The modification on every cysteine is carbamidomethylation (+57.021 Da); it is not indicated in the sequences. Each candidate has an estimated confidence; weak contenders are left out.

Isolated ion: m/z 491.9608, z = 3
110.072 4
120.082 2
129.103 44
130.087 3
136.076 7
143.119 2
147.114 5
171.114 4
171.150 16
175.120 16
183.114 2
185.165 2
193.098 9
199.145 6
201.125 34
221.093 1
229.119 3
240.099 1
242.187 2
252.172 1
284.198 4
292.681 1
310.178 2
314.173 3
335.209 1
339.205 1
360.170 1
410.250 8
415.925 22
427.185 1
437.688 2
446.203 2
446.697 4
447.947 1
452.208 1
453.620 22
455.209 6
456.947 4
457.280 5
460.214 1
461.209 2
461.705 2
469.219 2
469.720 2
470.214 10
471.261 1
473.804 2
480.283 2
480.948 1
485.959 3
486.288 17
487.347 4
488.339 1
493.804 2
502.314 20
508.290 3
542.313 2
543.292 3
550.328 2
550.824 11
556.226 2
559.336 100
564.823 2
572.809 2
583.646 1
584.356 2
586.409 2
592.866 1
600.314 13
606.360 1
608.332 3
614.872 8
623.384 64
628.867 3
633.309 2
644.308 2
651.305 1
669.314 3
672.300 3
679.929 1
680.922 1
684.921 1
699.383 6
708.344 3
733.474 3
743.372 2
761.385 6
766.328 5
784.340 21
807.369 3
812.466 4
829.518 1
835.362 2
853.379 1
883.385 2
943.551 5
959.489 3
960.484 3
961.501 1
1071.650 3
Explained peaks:
175.12: y1 +R
586.41: y5
733.47: y6 +F
473.80: y8(2+) +GR
502.31: y9(2+) +G
559.34: y10(2+) +N
623.38: y11(2+) +K
415.93: y11(3+)
679.93: y12(2+) +L
453.62: y12(3+)
229.12: b2 +DL
471.26: b4 +KN
493.80: y9-NH3(2+)
550.82: y10-NH3(2+)
614.87: y11-NH3(2+)
339.21: b3-H2O
201.13: a2
485.96: precursor-H2O(3+)
486.29: precursor-NH3(3+)
143.12: internal VA-CO
171.11: internal VA
242.19: internal LK
284.20: internal VAL
120.08: immonium F
Rank 1: DLKNGGRFVALKR
Confidence: 99%
Chemical formula: C65H112N22O17
Explained intensity: 54%
Bond coverage: 8 of 12
Protein match: Cyclin-dependent kinase 6 (CDK6, Q00534)
Position in protein: 32-44
Neutral mass: 1472.861 Da
Order not shown by the fragments: G6-R7, V9-K12

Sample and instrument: Sample species: Homo sapiens. Proteolytic enzyme: trypsin. The spectra were recorded with HCD fragmentation.